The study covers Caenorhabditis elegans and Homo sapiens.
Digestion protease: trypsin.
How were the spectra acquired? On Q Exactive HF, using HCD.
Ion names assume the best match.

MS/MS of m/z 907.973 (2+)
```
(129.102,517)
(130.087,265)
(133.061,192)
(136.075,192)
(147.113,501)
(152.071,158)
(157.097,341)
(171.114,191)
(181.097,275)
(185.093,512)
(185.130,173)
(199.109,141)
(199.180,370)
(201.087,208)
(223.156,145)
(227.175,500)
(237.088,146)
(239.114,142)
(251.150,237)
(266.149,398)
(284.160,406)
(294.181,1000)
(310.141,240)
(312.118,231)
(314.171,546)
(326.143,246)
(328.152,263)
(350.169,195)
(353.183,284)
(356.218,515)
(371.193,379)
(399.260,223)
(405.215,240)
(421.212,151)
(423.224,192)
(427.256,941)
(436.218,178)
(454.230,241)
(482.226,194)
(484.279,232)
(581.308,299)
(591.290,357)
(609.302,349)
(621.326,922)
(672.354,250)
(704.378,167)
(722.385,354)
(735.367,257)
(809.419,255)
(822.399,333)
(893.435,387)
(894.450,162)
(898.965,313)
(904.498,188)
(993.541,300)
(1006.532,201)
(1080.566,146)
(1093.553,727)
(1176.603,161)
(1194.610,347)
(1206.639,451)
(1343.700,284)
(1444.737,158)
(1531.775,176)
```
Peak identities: 147.113 (y1), 294.181 (y2), 423.224 (y3), 621.326 (y5), 735.367 (y6), 822.399 (y7), 893.435 (y8), 1006.532 (y9), 1093.553 (y10), 1206.639 (y11), 1343.700 (y12), 672.354 (y12²⁺), 1444.737 (y13), 1531.775 (y14), 185.093 (b2), 284.160 (b3), 371.193 (b4), 609.302 (b6), 722.385 (b7), 809.419 (b8), 405.215 (b8²⁺), 993.541 (b10), 1080.566 (b11), 1194.610 (b12), 129.102 (y1-H2O), 130.087 (y1-NH3), 266.149 (b3-H2O), 353.183 (b4-H2O), 454.230 (b5-H2O), 591.290 (b6-H2O), 704.378 (b7-H2O), 904.498 (b9-H2O), 1176.603 (b12-H2O), 157.097 (a2), 581.308 (a6), 898.965 (precursor-H2O²⁺), 171.114 (PT-CO internal), 181.097 (PT-H2O internal), 185.130 (LA internal), 199.109 (PT internal), 223.156 (HL-CO internal), 239.114 (TH internal), 251.150 (HL internal), 310.141 (PTE-H2O internal), 326.143 (STH internal), 328.152 (PTE internal)
Proposed peptides:
1. SPVSTHLSLASNPTEFK, 99%
Modified residues: none
Formula: C80H127N21O27
Calculated mass: 1813.9210 Da
Bonds covered: 14 of 16
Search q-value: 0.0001
From protein: Uncharacterized protein ZK512.8 (ZK512.8, P34646)
Residues: 43-59
Taxon: Caenorhabditis elegans
Stretches of unproven order: S1-P2, P13-T14